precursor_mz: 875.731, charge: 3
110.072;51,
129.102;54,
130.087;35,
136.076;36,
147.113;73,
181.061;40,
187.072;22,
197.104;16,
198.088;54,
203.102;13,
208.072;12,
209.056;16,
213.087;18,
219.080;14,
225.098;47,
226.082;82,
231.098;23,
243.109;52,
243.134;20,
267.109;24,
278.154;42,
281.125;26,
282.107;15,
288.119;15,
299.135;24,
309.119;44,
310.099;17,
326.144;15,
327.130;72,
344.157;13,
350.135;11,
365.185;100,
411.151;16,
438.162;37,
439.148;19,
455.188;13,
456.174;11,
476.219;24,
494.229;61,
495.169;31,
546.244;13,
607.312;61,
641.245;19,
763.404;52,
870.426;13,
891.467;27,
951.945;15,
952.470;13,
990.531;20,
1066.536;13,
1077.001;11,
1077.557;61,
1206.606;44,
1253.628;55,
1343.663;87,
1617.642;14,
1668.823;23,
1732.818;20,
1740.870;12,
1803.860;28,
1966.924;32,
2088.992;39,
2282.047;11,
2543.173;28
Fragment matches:
147.113: y1 +K
278.154: y2 +M
365.185: y3 +S
494.229: y4 +E
607.312: y5 +I
763.404: y7 +GV
891.467: y8 +Q
990.531: y9 +V
1077.557: y10 +S
1206.606: y11 +E
1343.663: y12 +H
1732.818: y15 +M(ox)LE
1803.860: y16 +A
1966.924: y17 +Y
1077.001: y19(2+) +GE
2282.047: y20 +E
243.109: b2 +QN
344.157: b3 +T
129.102: y1-H2O
130.087: y1-NH3
476.219: y4-H2O
1668.823: y15-CH4SO
2088.992: y19-CH4SO
225.098: b2-H2O
226.082: b2-NH3
326.144: b3-H2O
327.130: b3-NH3
455.188: b4-H2O
456.174: b4-NH3
1617.642: b14-H2O
187.072: int EG
203.102: int TE-CO
213.087: int TE-H2O
219.080: int AM(ox)
231.098: int TE
243.134: int LE
267.109: int EH
288.119: int TEG
350.135: int GEY
110.072: immonium H
136.076: immonium Y
Leading candidate: QNTEGEYAM(ox)LEHESVQGVIESMK
Estimated confidence: confident, 99%
Modified residues: oxidation on M9
Molecular formula: C109H173N29O42S2
Monoisotopic mass: 2624.1734 Da
Cleavages seen: 17 of 22
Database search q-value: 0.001
Order not shown by the fragments: Q1-N2, G5-E6, M9-E11, G17-V18

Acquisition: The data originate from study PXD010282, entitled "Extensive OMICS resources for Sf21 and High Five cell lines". Organisms in this study: Spodoptera frugiperda and Trichoplusia ni. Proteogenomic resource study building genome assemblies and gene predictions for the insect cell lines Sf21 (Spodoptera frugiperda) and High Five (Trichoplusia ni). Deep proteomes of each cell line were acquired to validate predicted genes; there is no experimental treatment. The sample: strain: Sf21; material: cells; extract: tryptic peptides, high pH reversed-phase prefractionated; method: MaxQuant Andromeda peak list, HCD FTMS. The digesting enzyme was trypsin. Processing: isotope clusters collapsed and converted to charge 1; other peaks left as measured.